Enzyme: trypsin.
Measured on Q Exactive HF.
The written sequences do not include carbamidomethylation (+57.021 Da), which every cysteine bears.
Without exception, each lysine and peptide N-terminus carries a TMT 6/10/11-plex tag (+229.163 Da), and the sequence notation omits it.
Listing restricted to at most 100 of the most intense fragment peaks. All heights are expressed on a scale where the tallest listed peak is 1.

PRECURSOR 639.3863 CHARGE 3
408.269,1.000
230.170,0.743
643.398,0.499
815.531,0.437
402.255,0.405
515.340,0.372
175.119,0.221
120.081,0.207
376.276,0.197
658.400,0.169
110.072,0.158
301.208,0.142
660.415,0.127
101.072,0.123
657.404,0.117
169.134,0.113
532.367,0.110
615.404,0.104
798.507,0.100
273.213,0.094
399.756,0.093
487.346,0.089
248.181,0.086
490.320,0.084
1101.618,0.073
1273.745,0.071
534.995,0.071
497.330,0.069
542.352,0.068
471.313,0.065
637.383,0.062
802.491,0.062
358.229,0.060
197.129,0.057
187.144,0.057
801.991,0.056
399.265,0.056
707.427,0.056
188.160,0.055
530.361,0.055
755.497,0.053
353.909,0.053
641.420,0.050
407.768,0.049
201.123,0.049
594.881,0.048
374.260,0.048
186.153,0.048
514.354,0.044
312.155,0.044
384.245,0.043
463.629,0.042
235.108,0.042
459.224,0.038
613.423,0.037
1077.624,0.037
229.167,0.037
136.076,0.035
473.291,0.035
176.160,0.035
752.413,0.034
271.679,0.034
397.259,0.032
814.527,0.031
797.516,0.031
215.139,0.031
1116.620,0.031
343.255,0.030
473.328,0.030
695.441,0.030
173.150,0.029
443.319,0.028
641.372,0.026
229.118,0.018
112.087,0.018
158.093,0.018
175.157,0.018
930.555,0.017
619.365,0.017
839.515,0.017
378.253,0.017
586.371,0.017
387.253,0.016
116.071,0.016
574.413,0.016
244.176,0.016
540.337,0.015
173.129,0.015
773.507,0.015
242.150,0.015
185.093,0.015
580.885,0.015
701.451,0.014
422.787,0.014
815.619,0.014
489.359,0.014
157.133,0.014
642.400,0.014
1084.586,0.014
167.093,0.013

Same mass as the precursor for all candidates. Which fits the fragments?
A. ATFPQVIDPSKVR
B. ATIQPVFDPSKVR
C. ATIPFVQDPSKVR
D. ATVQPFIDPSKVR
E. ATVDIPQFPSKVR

ATIQPVFDPSKVR, labeled B. Per candidate, the matched b and y ions number 7 for A, 13 for B, 8 for C, 7 for D and 6 for E.

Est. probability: 0.99
Explained peaks: 101.072 immonium Q | 112.087 immonium R-NH3 | 120.081 immonium F | 158.093 y1-NH3 | 169.134 PV-CO internal | 175.119 y1 | 185.093 PS internal | 187.144 TI-CO internal | 197.129 PV internal | 215.139 TI internal | 230.170 tag ion | 242.150 IQ internal | 273.213 a1 | 301.208 b1 | 374.260 a2 | 384.245 b2-H2O | 399.265 y5-H2O²⁺ | 399.756 y5-NH3²⁺ | 402.255 b2 | 408.269 y5²⁺ | 459.224 PVFD internal | 487.346 a3 | 497.330 b3-H2O | 515.340 b3 | 542.352 PSK internal | 615.404 a4 | 637.383 y9²⁺ | 641.420 PSKV internal | 643.398 b4 | 701.451 y4-NH3 | 797.516 y5-H2O | 798.507 y5-NH3 | 815.531 y5 | 839.515 b6 | 930.555 y6 | 1077.624 y7 | 1084.586 b8-NH3 | 1101.618 b8 | 1273.745 y9